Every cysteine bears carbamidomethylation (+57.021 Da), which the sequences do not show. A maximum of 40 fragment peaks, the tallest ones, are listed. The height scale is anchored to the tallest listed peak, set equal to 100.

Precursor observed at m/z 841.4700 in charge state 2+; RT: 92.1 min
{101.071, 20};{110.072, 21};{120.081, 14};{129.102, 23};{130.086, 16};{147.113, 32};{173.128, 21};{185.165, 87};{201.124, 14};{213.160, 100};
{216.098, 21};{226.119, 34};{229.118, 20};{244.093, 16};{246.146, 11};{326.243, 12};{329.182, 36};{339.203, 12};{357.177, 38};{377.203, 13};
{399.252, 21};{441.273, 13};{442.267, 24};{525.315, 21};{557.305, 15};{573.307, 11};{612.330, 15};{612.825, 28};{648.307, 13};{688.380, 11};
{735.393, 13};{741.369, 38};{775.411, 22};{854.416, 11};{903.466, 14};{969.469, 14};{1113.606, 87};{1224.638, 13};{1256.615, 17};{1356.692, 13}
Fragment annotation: 147.113 (y1) | 525.315 (y4) | 688.380 (y5) | 775.411 (y6) | 903.466 (y7) | 1113.606 (y9) | 557.305 (y9++) | 1356.692 (y11) | 735.393 (y12++) | 213.160 (b2) | 326.243 (b3) | 441.273 (b4) | 129.102 (y1-H2O) | 130.086 (y1-NH3) | 1224.638 (y10-NH3) | 612.330 (y10-H2O++) | 612.825 (y10-NH3++) | 185.165 (a2) | 201.124 (int LN(deam)-CO) | 216.098 (int QS) | 226.119 (int QP) | 229.118 (int LN(deam)) | 244.093 (int N(deam)Q) | 329.182 (int LQS) | 339.203 (int QPL) | 357.177 (int LN(deam)Q) | 101.071 (immonium Q) | 110.072 (immonium H)
Suggested sequence: LVLN(deam)QPLQSYHQLK
Match probability: 98%
Modified residues: deamidation on N4; Monoisotopic mass: 1680.9199 Da; Precursor mass error: +3.3 ppm; Intensity explained: 79%; Protein: Protein-glutamine gamma-glutamyltransferase 4 (TGM4, P49221); Protein positions: 46-59; Neutral mass: 1680.925 Da; Order taken from the database: L1-V2, P6-L7, H11-L13

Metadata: The material is from Homo sapiens. Recorded for this sample: material: prostate tissue, FFPE radical prostatectomy; method: Super-SILAC spike-in standard, Q Exactive; extract: whole cell protein extract, FASP digest, SAX fractionation. Cleaved with trypsin. MS/MS fragmentation: HCD.